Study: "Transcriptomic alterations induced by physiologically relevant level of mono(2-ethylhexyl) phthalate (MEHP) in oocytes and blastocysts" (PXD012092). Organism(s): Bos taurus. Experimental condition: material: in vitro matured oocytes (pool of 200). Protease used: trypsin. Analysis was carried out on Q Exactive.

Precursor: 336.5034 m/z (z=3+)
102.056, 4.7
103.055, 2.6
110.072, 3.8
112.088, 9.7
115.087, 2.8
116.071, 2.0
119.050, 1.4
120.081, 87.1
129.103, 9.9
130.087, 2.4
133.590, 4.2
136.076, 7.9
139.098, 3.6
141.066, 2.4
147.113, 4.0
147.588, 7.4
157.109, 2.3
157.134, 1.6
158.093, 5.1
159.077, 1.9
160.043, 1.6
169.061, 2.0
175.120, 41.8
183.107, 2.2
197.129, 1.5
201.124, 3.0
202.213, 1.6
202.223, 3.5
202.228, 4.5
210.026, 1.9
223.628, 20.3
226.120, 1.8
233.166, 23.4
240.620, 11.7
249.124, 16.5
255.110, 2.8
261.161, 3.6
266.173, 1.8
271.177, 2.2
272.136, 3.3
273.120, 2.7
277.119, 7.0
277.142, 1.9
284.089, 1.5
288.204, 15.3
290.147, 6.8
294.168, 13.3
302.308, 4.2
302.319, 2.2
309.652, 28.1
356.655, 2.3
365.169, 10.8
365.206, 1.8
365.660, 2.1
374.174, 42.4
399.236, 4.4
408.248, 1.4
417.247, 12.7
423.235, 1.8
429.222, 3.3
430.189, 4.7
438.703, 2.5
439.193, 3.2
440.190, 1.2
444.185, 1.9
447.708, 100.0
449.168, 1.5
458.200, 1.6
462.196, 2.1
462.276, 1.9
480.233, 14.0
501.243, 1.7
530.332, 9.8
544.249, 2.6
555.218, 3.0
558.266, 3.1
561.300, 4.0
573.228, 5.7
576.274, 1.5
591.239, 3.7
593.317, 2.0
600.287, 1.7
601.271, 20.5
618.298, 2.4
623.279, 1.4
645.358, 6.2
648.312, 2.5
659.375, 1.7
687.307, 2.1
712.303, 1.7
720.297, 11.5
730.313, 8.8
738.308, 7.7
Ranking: {"LFEGDRDR": "near certain"}
Elemental formula: C42H66N14O15 | Monoisotopic mass: 1006.4832 Da | Precursor error: +5.1 ppm | Intensity explained: 64% | From protein: Glucose-6-phosphate isomerase (GPI, Q3ZBD7) | Residues: 29-36 | Order taken from the database: G4-D5
Fragment assignments:
ion	m/z
imm E	102.056
imm R-NH3	112.088
imm F	120.081
y1-H2O	157.109
y1-NH3	158.093
y1	175.120
y3^2	223.628
a2	233.166
internal FE-CO	249.124
b2	261.161
y2-H2O	272.136
y2-NH3	273.120
internal FE	277.119
y2	290.147
y5^2	309.652
y6-H2O^2	365.169
y6-NH3^2	365.660
y6^2	374.174
y7-H2O^2	438.703
y7-NH3^2	439.193
internal GDRD	444.185
y7^2	447.708
internal FEGD	449.168
internal EGDR	458.200
y5-H2O	600.287
y5-NH3	601.271
y5	618.298
y6-NH3	730.313